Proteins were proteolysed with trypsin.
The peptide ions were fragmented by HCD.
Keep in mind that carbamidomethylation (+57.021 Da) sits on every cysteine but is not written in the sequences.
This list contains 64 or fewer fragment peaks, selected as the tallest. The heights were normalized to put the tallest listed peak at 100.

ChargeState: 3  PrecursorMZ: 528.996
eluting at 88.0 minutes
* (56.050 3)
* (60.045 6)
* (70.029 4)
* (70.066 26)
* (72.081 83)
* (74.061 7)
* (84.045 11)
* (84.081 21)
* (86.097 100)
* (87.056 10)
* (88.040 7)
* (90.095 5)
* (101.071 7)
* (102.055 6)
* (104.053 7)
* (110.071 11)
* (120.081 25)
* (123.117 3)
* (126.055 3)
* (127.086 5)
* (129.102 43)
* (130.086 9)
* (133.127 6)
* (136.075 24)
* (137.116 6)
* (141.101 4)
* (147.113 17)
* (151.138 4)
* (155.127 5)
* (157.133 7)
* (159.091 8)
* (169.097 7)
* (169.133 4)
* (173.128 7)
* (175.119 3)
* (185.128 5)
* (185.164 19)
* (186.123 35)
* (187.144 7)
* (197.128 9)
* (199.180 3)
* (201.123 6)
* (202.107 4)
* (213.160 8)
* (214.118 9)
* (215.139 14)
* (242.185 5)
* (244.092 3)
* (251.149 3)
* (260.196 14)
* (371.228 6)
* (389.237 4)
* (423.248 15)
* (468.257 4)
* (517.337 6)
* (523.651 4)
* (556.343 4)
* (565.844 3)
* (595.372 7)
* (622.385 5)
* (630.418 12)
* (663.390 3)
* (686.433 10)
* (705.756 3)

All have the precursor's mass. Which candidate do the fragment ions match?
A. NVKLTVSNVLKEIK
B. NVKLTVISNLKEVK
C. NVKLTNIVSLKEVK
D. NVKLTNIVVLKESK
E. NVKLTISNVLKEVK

Answer: A
Matched b and y ions stand at 12 for A, 7 for B, 7 for C, 7 for D and 7 for E.

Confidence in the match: 0.99
Annotated peaks: 60.045 is imm. S, 72.081 is imm. V, 74.061 is y1++, 84.045 is imm. E-H2O, 84.081 is imm. K-NH3, 86.097 is imm. L/I, 87.056 is a1, 102.055 is imm. E, 129.102 is y1-H2O, 130.086 is y1-NH3, 147.113 is y1, 173.128 is int(TV-CO), 185.164 is int(VL-CO), 186.123 is a2, 187.144 is int(LT-CO), 197.128 is int(LT-H2O), 201.123 is int(TV), 213.160 is int(VL), 214.118 is b2, 215.139 is int(LT), 242.185 is y2-H2O, 260.196 is y2, 371.228 is y3-H2O, 389.237 is y3, 517.337 is y4, 556.343 is b5, 565.844 is y10++, 622.385 is y11++, 630.418 is y5, 663.390 is b12++, 686.433 is y12++